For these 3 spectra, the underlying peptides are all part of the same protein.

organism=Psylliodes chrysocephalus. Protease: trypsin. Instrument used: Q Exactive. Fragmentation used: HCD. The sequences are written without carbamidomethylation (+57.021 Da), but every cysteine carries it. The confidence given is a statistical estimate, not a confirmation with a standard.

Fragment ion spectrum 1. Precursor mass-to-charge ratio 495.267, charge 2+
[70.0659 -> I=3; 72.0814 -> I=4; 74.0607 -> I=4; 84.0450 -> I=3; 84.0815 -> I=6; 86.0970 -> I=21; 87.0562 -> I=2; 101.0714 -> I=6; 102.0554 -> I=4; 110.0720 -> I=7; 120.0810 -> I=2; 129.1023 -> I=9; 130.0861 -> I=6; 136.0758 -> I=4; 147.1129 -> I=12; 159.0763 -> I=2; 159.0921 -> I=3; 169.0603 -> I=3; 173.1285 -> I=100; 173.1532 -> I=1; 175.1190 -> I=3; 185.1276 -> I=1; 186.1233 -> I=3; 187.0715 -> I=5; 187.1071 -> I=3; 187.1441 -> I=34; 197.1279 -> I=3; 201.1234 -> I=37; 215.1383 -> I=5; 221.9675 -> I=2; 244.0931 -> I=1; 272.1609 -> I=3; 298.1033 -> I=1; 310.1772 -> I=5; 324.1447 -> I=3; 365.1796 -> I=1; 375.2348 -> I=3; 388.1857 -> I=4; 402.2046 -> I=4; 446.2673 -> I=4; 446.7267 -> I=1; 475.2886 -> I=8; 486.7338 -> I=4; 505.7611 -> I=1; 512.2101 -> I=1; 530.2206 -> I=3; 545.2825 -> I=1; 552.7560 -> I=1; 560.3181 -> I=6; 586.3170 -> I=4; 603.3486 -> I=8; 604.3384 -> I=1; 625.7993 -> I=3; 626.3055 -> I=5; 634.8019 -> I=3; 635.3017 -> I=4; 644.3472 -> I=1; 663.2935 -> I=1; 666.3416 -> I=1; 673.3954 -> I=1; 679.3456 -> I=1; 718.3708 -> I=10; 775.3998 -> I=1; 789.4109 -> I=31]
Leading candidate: SLADQGSAIK
Match confidence: 99%
Peak identities:
84.0450	immonium Q-17
84.0815	immonium K-17
86.0970	immonium L/I
101.0714	immonium Q
129.1023	y1-18
130.0861	y1-17
147.1129	y1
159.0763	SA internal
173.1285	a2
185.1276	LA internal
187.0715	AD internal
201.1234	b2
244.0931	DQ internal
272.1609	b3
475.2886	y5
586.3170	y6-17
603.3486	y6
718.3708	y7
789.4109	y8

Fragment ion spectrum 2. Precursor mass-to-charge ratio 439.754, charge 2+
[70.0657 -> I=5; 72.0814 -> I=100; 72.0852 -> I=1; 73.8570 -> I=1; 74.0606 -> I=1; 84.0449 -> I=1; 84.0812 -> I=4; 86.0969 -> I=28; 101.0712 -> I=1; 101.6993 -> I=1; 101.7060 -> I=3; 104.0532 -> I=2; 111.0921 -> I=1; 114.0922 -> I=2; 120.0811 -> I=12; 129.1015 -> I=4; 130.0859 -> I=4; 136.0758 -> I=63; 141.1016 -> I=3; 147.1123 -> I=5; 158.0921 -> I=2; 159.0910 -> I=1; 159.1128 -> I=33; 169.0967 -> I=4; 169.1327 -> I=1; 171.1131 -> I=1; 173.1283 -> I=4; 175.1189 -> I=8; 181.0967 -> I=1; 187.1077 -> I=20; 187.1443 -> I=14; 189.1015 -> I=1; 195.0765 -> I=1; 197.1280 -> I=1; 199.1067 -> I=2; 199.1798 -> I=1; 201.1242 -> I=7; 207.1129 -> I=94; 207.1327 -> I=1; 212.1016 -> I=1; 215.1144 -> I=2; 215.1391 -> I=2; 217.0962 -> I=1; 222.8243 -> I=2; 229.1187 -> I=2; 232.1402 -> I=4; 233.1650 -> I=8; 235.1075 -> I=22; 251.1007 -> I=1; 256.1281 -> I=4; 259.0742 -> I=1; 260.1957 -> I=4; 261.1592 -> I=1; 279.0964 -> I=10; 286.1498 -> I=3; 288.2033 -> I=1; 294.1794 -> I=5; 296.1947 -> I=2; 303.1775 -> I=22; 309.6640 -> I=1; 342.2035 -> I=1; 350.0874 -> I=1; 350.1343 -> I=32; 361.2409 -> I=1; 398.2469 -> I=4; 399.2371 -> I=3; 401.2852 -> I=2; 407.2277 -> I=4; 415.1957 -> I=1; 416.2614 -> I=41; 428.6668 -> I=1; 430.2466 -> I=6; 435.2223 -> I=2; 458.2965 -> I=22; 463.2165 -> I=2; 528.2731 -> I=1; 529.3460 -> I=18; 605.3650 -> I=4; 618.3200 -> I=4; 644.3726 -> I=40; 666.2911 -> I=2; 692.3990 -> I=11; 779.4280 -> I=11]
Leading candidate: VSSFPTIK
Match confidence: 99%
Peak identities:
70.0657	immonium P
72.0814	immonium V
74.0606	immonium T
84.0812	immonium K-17
86.0969	immonium L/I
120.0811	immonium F
129.1015	y1-18
130.0859	y1-17
147.1123	y1
159.1128	a2
169.0967	b2-18
187.1077	b2
256.1281	b3-18
260.1957	y2
294.1794	y5-18^2
361.2409	y3
458.2965	y4
605.3650	y5
692.3990	y6
779.4280	y7

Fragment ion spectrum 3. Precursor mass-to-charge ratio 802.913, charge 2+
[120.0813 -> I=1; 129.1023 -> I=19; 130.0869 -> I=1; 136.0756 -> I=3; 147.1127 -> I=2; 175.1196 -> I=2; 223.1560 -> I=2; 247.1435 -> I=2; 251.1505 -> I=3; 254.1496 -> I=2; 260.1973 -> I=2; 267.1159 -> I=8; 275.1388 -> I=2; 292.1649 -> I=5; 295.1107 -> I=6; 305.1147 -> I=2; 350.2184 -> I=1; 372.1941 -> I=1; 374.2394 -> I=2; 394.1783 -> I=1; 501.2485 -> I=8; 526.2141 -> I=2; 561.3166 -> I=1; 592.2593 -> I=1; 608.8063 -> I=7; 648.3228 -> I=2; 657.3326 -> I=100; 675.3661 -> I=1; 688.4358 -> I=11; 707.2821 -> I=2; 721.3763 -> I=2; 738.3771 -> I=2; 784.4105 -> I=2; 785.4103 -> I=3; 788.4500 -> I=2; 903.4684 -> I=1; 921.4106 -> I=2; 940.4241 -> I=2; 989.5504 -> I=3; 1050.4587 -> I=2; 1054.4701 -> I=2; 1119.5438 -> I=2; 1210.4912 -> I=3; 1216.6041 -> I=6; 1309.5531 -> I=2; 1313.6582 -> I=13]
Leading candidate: YKPPTDDLTAENLK
Match confidence: 99%
Peak identities:
129.1023	y1-18
130.0869	y1-17
136.0756	immonium Y
147.1127	y1
260.1973	y2
275.1388	b2-17
292.1649	b2
372.1941	b3-17
374.2394	y3
526.2141	PPTDD internal
608.8063	y11^2
648.3228	y12-18^2
657.3326	y12^2
675.3661	y6
721.3763	y13^2
788.4500	y7
1119.5438	y10
1216.6041	y11
1313.6582	y12

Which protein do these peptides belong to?
Protein disulfide-isomerase (PSYICH_LOCUS9341, A0A9P0GF67).

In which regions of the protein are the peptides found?
SLADQGSAIK (72-81), YKPPTDDLTAENLK (328-341), VSSFPTIK (438-445).

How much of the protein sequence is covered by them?
6% of the protein: 32 of 498 residues.